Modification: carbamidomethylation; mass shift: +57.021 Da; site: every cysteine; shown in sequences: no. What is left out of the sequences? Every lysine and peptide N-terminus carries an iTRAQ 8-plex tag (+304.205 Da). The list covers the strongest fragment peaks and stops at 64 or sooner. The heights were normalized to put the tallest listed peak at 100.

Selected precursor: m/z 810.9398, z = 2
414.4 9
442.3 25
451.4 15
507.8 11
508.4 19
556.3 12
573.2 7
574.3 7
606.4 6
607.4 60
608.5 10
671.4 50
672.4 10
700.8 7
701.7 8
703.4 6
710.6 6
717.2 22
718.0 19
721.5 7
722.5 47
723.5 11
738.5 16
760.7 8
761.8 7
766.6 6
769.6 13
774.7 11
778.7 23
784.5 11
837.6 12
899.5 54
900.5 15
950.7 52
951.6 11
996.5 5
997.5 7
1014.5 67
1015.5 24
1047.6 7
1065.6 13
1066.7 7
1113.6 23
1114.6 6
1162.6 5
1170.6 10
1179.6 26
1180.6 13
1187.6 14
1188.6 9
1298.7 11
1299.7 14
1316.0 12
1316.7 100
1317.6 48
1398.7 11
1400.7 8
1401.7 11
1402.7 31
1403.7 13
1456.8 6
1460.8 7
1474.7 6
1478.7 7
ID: HNDLDDVGK
Chance of being right: 99%
Formula: C55[13C]14H113N19[15N]2O23; Monoisotopic mass: 1619.8729 Da; Precursor mass error: -4.8 ppm; Share of listed intensity explained: 57%; Bond coverage: 8 of 8; From protein: Alanine--tRNA ligase, cytoplasmic (Aars1, P50475); Precursor neutral mass: 1619.865 Da
Matched peaks: 414.4 = a1; 442.3 = b1; 451.4 = y1; 507.8 = b6++; 508.4 = y2; 556.3 = b2; 607.4 = y3; 608.5 = y3 isotope; 671.4 = b3; 672.4 = b3 isotope; 722.5 = y4; 723.5 = y4 isotope; 784.5 = b4; 837.6 = y5; 899.5 = b5; 900.5 = b5 isotope; 950.7 = y6; 951.6 = y6 isotope; 996.5 = b6-H2O; 997.5 = b6-NH3; 1014.5 = b6; 1015.5 = b6 isotope; 1047.6 = y7-H2O; 1065.6 = y7; 1066.7 = y7 isotope; 1113.6 = b7; 1114.6 = b7 isotope; 1162.6 = y8-NH3; 1170.6 = b8; 1179.6 = y8; 1180.6 = y8 isotope

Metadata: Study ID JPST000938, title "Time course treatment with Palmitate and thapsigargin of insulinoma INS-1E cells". Source organism: Rattus rattus. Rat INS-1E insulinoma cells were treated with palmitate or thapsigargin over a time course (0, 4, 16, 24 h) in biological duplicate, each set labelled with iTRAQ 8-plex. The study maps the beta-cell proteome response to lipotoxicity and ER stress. Experimental condition: material: INS-1E insulinoma cells; strain: INS-1E. Digestion protease: trypsin. MS instrument: LTQ Orbitrap Velos | fragmentation: CID. Fragments were measured at unit resolution, so match them within 0.5 m/z.